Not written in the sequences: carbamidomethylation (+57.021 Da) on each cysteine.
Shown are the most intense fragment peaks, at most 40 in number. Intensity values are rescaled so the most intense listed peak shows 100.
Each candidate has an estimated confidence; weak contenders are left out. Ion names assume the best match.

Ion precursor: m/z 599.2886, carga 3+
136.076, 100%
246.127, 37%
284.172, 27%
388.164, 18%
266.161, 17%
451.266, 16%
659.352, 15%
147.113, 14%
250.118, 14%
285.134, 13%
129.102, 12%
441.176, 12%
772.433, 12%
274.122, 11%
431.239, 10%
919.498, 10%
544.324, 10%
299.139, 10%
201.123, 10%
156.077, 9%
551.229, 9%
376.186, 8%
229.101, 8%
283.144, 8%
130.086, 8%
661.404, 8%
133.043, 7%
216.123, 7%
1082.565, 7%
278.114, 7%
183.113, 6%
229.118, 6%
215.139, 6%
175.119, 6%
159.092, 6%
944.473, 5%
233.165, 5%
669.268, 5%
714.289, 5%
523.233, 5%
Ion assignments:
147.113	y1
284.172	y2
431.239	y3
216.123	y3^2+
544.324	y4
659.352	y5
772.433	y6
919.498	y7
1082.565	y8
274.122	b2
388.164	b3
551.229	b4
714.289	b5
129.102	y1-18
130.086	y1-17
266.161	y2-18
133.043	a1
246.127	a2
523.233	a4
201.123	int(LD-28)
229.118	int(LD)
250.118	int(NY-28)
278.114	int(NY)
285.134	int(FH)
376.186	int(FLD)
441.176	int(NYY)
136.076	Imm-Y
Hits:
* CLNYYYFLDLFHK (very strong, 99%)
PTMs: only the fixed ones | Error: +0.0 ppm | Explained intensity: 81% | Backbone bonds with an ion: 11 of 12 | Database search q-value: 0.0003 | Precursor neutral mass: 1794.844 Da

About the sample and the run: Proteolytic enzyme: trypsin. Instrument and fragmentation method: Q Exactive, HCD.